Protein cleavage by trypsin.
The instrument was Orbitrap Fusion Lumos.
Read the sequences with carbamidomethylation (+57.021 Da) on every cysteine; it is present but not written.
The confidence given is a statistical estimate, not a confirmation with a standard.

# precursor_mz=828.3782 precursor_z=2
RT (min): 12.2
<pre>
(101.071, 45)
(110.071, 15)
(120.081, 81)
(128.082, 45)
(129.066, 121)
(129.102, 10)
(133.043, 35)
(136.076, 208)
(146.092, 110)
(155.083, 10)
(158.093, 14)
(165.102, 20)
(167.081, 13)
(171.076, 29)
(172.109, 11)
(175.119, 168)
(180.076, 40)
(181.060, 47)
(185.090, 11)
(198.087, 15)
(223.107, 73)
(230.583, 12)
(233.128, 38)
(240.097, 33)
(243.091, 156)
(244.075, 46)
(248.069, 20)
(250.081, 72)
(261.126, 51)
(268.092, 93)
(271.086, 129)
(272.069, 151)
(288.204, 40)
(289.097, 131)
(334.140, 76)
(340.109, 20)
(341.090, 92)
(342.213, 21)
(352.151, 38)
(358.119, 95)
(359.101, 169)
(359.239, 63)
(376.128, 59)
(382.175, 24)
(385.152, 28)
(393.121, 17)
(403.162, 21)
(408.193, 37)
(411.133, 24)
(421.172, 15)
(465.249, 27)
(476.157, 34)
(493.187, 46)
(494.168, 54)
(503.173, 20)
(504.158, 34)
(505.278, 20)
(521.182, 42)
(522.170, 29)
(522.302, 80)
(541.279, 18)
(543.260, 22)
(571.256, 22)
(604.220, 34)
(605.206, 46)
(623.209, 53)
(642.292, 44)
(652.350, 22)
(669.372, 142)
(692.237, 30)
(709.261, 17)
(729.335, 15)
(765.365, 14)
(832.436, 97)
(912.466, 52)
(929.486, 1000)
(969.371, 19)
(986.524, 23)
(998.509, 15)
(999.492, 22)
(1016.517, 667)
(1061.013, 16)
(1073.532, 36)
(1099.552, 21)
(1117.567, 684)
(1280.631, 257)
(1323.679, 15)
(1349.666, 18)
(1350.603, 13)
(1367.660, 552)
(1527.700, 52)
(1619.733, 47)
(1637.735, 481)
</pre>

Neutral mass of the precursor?
Result 1654.742 Da; calc: (m/z − 1.00728) × 2.

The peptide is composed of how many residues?
The peptide has 13 residues.

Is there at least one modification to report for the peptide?
No, none.

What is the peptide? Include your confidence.
1. QCSYTSPYFYALR 99%

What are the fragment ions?
929.486 = y7; 1117.567 = y9; 1016.517 = y8; 1367.660 = y11; 1280.631 = y10; 136.076 = immonium Y; 359.101 = b3-NH3; 175.119 = y1; 272.069 = b2-NH3; 669.372 = y5; 289.097 = b2; 271.086 = b2-H2O; 832.436 = y6; 358.119 = b3-H2O; 120.081 = immonium F; 522.302 = y4; 334.140 = int(SYT-H2O); 359.239 = y3; 376.128 = b3; 623.209 = b5-NH3; 1527.700 = y12; 912.466 = y7-NH3; 261.126 = int(PY); 101.071 = a1; 642.292 = int(PYFYA); 521.182 = b4-H2O; 288.204 = y2; 352.151 = int(SYT); 233.128 = int(PY-CO); 408.193 = int(PYF); 133.043 = immonium C(cam); 522.170 = b4-NH3; 465.249 = y7(2+); 411.133 = int(CSY); 382.175 = int(FYA); 652.350 = y5-NH3; 999.492 = y8-NH3; 571.256 = int(PYFY); 342.213 = y3-NH3; 1099.552 = y9-H2O; 505.278 = y4-NH3; 248.069 = int(CS); 969.371 = b8-H2O; 1349.666 = y11-H2O; 393.121 = int(CSY-H2O); 709.261 = b6-H2O; 998.509 = y8-H2O; 158.093 = y1-NH3; 167.081 = int(SP-H2O); 185.090 = int(SP)

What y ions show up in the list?
y1, y2, y3, y4, y5, y6, y7, y8, y9, y10, y11 and y12.

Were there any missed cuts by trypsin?
None were missed.